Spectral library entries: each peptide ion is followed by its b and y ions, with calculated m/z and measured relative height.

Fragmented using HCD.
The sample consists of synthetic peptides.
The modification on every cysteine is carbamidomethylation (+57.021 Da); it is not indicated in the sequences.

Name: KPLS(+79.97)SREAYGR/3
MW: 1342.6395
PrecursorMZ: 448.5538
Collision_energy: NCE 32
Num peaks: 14
175.119 24 y1
226.155 17 b2
232.140 10 y2
233.624 1 y4++
339.239 4 b3
375.189 2 b6++
376.196 8 y6++
395.204 14 y3
419.712 100 y7++
439.710 2 b7++
466.241 28 y4
503.211 8 y8++
595.283 30 y5
608.280 40 y10++

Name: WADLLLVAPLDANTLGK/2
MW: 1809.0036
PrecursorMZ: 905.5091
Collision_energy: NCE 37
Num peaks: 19
147.113 6 y1
204.134 18 y2
258.124 22 b2
317.218 13 y3
373.151 100 b3
418.266 19 y4
486.235 26 b4
532.309 20 y5
599.319 20 b5
603.346 28 y6
712.403 5 b6
718.373 14 y7
811.471 2 b7
831.457 3 y8
928.510 44 y9
999.547 29 y10
1098.615 11 y11
1211.699 8 y12
1324.783 2 y13

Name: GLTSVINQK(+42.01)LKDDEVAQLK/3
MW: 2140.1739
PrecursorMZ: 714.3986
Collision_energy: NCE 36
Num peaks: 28
147.113 42 y1
171.113 100 b2
260.197 65 y2
272.160 31 b3
359.193 5 b4
388.255 20 y3
458.261 3 b5
459.293 52 y4
523.280 8 y9++
558.361 24 y5
579.822 3 y10++
664.875 21 y11++
687.404 20 y6
728.904 20 y12++
785.925 69 y13++
802.430 22 y7
813.446 3 b8
842.467 73 y14++
892.002 23 y15++
917.457 57 y8
935.518 26 y16++
941.499 3 b17++
986.042 15 y17++
1045.552 51 y9
1158.636 45 y10
1328.742 25 y11
1456.801 3 y12
1570.844 9 y13

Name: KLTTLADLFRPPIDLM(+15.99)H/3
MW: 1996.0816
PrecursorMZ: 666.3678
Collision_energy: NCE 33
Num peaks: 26
156.077 100 y1
242.186 15 b2
303.112 11 y2
343.234 5 b3
416.196 9 y3
419.710 2 y7++
444.282 2 b4
531.223 3 y4
557.366 4 b5
580.345 4 b10++
627.837 6 y10++
685.350 2 y11++
720.869 7 y12++
743.430 4 b7
777.411 5 y13++
791.454 12 b14++
827.935 6 y14++
838.413 9 y7
847.996 6 b15++
856.514 2 b8
878.459 14 y15++
921.513 3 b16++
935.001 3 y16++
994.514 2 y8
1141.582 2 y9
1159.683 1 b10

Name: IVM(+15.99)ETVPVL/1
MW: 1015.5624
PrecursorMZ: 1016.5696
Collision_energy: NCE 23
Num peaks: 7
328.223 11 y3
360.195 7 b3
427.292 4 y4
489.238 7 b4
590.285 29 b5
689.354 100 b6
885.475 9 b8

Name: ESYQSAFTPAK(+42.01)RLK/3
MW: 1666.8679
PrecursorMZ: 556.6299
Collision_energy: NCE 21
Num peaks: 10
217.082 2 b2
377.750 6 y6++
428.274 8 y7++
501.808 17 y8++
537.327 28 y9++
580.843 100 y10++
644.872 37 y11++
726.404 27 y12++
754.493 3 y6
769.920 5 y13++

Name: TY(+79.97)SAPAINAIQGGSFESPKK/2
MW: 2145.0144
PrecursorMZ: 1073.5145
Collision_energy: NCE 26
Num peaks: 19
345.085 9 b2
372.261 22 y3
432.117 9 b3
459.293 21 y4
503.154 47 b4
671.244 7 b6
784.328 19 b7
822.436 100 y7
857.960 28 y17++
901.476 24 y18++
936.479 26 y9
969.408 7 b9
1082.492 19 b10
1177.621 9 y11
1210.550 9 b11
1248.658 18 y12
1362.701 50 y13
1475.785 8 y14
1643.875 37 y16

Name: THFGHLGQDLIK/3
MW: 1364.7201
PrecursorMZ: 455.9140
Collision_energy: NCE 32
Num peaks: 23
147.113 52 y1
239.114 59 b2
260.197 16 y2
290.635 16 b5++
373.281 10 y3
375.688 2 b7++
386.182 10 b3
439.717 11 b8++
443.204 6 b4
462.269 14 y8++
488.308 7 y4
490.780 9 y9++
497.230 100 b9++
553.773 6 b10++
564.314 16 y10++
580.263 24 b5
673.388 59 y6
693.347 6 b6
750.368 2 b7
786.472 21 y7
923.531 2 y8
993.454 17 b9
1106.538 3 b10